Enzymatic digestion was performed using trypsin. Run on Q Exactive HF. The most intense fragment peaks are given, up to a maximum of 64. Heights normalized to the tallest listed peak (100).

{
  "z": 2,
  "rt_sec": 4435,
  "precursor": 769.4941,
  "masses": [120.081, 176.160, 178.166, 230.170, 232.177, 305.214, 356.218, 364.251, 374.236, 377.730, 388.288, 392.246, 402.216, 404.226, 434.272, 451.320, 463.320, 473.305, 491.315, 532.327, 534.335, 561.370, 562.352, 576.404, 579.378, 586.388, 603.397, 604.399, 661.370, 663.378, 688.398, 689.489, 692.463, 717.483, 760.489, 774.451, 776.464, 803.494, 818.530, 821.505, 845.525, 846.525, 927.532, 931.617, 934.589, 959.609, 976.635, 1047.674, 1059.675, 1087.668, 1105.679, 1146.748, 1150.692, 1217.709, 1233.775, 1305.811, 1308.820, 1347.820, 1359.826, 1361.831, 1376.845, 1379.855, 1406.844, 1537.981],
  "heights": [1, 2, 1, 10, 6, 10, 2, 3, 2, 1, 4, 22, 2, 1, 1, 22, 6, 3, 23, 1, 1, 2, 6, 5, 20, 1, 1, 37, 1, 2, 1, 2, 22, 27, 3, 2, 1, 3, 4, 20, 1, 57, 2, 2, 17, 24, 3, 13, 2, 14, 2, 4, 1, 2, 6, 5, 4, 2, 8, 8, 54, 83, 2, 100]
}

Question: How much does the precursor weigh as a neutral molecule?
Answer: 1536.974 Da, which is the difference m/z − 1.00728 multiplied by 2.

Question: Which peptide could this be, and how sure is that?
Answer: [TMTpro]-SVLLEIQK[TMTpro]
Assignment confidence: 99%

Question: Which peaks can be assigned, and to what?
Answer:
| m/z | ion |
|---|---|
| 305.214 | intact tag |
| 356.218 | int LLE |
| 364.251 | a1 |
| 392.246 | b1 |
| 451.320 | y1 |
| 463.320 | a2 |
| 473.305 | b2-H2O |
| 491.315 | b2 |
| 561.370 | y2-H2O |
| 562.352 | y2-NH3 |
| 576.404 | a3 |
| 579.378 | y2 |
| 586.388 | b3-H2O |
| 604.399 | b3 |
| 689.489 | a4 |
| 692.463 | y3 |
| 717.483 | b4 |
| 760.489 | p-H2O^2 |
| 803.494 | y4-H2O |
| 818.530 | a5 |
| 821.505 | y4 |
| 846.525 | b5 |
| 931.617 | a6 |
| 934.589 | y5 |
| 959.609 | b6 |
| 1047.674 | y6 |
| 1059.675 | a7 |
| 1087.668 | b7 |
| 1146.748 | y7 |
| 1537.981 | p |